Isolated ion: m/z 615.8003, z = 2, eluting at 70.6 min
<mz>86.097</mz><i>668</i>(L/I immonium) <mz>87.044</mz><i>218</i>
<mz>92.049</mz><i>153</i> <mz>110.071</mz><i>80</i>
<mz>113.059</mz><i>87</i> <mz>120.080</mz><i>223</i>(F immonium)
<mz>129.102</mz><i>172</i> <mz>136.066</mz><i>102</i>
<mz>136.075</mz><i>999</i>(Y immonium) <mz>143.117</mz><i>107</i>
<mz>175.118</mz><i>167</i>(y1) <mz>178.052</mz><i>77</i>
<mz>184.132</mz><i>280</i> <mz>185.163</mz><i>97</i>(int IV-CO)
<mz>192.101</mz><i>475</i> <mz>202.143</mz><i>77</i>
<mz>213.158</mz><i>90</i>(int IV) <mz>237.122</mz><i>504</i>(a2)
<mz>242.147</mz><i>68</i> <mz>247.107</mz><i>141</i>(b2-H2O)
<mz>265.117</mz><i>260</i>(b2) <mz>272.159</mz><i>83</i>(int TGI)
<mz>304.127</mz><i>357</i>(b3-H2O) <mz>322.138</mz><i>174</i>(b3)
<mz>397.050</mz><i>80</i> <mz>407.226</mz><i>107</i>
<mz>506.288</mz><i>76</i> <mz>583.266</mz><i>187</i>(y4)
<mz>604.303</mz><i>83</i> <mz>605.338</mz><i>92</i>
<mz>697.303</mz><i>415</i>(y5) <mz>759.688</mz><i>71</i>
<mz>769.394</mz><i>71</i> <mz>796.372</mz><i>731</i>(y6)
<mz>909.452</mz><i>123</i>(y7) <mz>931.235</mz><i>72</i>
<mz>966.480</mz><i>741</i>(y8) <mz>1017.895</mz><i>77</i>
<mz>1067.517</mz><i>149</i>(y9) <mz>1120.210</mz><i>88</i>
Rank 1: YTGIVNC(cam)FTR, probability 0.99
Molecular formula: C54H83N15O16S
Calculated mass: 1229.5863 Da
Mass error: -0.2 ppm
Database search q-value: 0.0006
Precursor neutral mass: 1229.586 Da
Stretches of unproven order: C7-T9

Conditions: Experimental condition: organism: bacterioplankton community (unclassified bacteria); material: seawater, 0.2-3 µm filter fraction (free-living bacteria); setting: coastal North Sea, 1 m depth, spring phytoplankton bloom; time: sampling day 7; time of day: 9 pm (late); fraction: gel slice 20. Digested with trypsin. Instrument = Q Exactive; fragmentation = HCD.